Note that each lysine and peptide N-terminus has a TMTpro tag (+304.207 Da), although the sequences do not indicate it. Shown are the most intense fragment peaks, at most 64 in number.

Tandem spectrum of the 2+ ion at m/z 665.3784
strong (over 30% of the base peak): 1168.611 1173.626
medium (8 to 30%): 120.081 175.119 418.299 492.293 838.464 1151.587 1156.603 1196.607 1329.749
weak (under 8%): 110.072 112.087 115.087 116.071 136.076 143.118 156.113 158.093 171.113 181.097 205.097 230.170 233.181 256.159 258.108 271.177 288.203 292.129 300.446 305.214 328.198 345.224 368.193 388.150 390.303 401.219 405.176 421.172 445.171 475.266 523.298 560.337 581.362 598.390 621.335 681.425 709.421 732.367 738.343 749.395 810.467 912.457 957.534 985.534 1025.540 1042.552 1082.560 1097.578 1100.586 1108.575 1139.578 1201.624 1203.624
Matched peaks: 1329.749 (prec), 175.119 (y1), 492.293 (y4), 418.299 (b1), 120.081 (imm. F), 838.464 (b4), 912.457 (y7), 581.362 (b2), 709.421 (b3), 158.093 (y1-NH3), 1042.552 (b6), 136.076 (imm. Y), 421.172 (int YQE), 475.266 (y4-NH3), 390.303 (a1), 328.198 (y3-NH3), 305.214 (tag ion), 749.395 (y6), 621.335 (y5), 345.224 (y3), 985.534 (b5), 271.177 (y2-NH3), 112.087 (imm. R-NH3), 810.467 (a4), 681.425 (a3), 288.203 (y2), 732.367 (y6-NH3), 405.176 (int QEF), 957.534 (a5)
Match: LYQEFGIR
Match confidence: 99%
Runners-up: nothing close
Elemental formula: C56[13C]7H97N13[15N]2O16; Error: +0.7 ppm; Explained intensity: 39%; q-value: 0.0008; Taxon: Homo sapiens; Precursor neutral mass: 1328.742 Da

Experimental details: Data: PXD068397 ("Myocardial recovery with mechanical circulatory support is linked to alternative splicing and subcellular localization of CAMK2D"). The sample analysed here came from Homo sapiens. Digestion: trypsin. Source instrument: Q Exactive HF-X. Fragment peaks have been charge-reduced to 1+ wherever their charge could be determined.